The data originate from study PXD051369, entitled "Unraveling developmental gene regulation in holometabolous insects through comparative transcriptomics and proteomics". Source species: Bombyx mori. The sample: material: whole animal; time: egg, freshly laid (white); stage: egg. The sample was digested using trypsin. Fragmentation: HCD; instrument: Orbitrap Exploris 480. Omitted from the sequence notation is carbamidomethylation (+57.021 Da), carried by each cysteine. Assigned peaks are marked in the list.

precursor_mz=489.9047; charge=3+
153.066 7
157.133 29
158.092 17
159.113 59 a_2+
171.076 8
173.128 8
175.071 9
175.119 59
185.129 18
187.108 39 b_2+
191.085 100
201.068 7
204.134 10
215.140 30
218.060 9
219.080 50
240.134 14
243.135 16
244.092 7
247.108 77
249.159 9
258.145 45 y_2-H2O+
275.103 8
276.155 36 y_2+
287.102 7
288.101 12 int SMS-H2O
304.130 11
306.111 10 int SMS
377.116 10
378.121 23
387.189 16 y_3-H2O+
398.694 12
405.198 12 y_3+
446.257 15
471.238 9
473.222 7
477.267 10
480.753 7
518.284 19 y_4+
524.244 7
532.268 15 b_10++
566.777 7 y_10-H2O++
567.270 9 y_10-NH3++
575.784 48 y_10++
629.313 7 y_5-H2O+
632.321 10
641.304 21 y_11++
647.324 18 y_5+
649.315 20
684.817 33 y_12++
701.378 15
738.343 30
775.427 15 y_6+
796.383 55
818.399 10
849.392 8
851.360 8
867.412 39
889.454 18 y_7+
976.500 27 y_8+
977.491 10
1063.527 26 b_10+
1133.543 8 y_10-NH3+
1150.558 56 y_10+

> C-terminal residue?
That is lysine (K).

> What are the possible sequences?
VSMSSSNKELEEK
Confidence in the match: near certain